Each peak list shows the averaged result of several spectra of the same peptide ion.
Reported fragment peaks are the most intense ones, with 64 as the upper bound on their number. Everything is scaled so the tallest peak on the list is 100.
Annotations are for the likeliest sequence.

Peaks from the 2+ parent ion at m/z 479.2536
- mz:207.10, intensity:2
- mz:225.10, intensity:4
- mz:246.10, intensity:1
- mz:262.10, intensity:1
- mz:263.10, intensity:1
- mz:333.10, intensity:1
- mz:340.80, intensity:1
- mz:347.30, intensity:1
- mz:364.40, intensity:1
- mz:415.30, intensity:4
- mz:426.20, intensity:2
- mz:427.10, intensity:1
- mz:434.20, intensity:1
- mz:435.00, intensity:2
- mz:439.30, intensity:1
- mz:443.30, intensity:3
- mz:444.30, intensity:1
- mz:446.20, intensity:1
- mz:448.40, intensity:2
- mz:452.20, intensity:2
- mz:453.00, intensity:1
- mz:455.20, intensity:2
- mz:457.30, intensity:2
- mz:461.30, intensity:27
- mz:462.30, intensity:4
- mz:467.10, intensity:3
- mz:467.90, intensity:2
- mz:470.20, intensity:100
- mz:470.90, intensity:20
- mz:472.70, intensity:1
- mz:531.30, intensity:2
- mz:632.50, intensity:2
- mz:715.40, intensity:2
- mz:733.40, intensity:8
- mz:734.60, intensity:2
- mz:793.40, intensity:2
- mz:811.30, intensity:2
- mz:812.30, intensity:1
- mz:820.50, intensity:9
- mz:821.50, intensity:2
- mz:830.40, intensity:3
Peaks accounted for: [(733.40, "y7"), (820.50, "y8 +S"), (225.10, "b2 +HS"), (470.20, "precursor-H2O++"), (734.60, "y7 13C"), (821.50, "y8 13C")]
Ranked matches:
1) HSTTPSSLK (prob. 99%)
Modified residues: none; Source protein: Uncharacterized protein C13E7.07 (SPBC13E7.07, Q9P6R3); Location: 144-152; Species: Schizosaccharomyces pombe; Residues whose order the peaks leave open: T3-K9

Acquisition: Sample organism: Schizosaccharomyces pombe. Fragmentation used: CID. Fragment masses are of low resolution, good to about 0.5 m/z.